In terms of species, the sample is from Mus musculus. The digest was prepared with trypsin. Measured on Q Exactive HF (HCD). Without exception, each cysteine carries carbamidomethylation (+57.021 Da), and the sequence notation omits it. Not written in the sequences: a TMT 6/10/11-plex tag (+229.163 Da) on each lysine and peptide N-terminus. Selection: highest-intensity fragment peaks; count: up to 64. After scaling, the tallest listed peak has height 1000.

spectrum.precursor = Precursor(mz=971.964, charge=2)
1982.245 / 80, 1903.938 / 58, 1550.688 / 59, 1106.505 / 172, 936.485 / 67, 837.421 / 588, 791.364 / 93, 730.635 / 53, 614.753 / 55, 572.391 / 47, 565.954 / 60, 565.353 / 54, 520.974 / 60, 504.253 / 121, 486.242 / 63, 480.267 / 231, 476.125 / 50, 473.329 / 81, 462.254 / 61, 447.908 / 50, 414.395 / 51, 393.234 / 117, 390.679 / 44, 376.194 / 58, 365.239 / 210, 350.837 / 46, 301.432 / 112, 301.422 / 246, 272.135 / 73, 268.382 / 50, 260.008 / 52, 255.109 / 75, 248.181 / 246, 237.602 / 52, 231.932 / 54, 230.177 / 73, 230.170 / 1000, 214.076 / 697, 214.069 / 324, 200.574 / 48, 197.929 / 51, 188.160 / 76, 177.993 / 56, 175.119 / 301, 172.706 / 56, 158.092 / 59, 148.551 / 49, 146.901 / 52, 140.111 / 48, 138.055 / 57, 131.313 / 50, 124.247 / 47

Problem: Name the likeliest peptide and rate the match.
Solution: YSLEDVSEASEQSNR
Probability correct: 0.99

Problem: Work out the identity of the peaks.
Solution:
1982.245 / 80 [?], 1903.938 / 58 [?], 1550.688 / 59 [y14], 1106.505 / 172 [y10], 936.485 / 67 [b6], 837.421 / 588 [b5], 791.364 / 93 [y7], 730.635 / 53 [?], 614.753 / 55 [?], 572.391 / 47 [?], 565.954 / 60 [?], 565.353 / 54 [a3], 520.974 / 60 [?], 504.253 / 121 [y4], 486.242 / 63 [y4-H2O], 480.267 / 231 [b2], 476.125 / 50 [?], 473.329 / 81 [?], 462.254 / 61 [b2-H2O], 447.908 / 50 [?], 414.395 / 51 [?], 393.234 / 117 [b1], 390.679 / 44 [?], 376.194 / 58 [y3], 365.239 / 210 [a1], 350.837 / 46 [?], 301.432 / 112 [?], 301.422 / 246 [?], 272.135 / 73 [y2-NH3], 268.382 / 50 [?], 260.008 / 52 [?], 255.109 / 75 [?], 248.181 / 246 [?], 237.602 / 52 [?], 231.932 / 54 [?], 230.177 / 73 [?], 230.170 / 1000 [whole tag], 214.076 / 697 [?], 214.069 / 324 [?], 200.574 / 48 [?], 197.929 / 51 [?], 188.160 / 76 [?], 177.993 / 56 [?], 175.119 / 301 [y1], 172.706 / 56 [?], 158.092 / 59 [y1-NH3], 148.551 / 49 [?], 146.901 / 52 [?], 140.111 / 48 [?], 138.055 / 57 [?], 131.313 / 50 [?], 124.247 / 47 [?]

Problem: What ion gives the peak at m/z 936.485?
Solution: The ion b6 gives the peak at m/z 936.485; it corresponds to the first 6 residues (YSLEDV), charge 1+.

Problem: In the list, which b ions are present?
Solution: b1, b2, b5 and b6.

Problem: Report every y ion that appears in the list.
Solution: y1, y3, y4, y7, y10 and y14.

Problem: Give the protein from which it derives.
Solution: U5 small nuclear ribonucleoprotein TSSC4 (Tssc4, Q9JHE7), residues 162 to 176.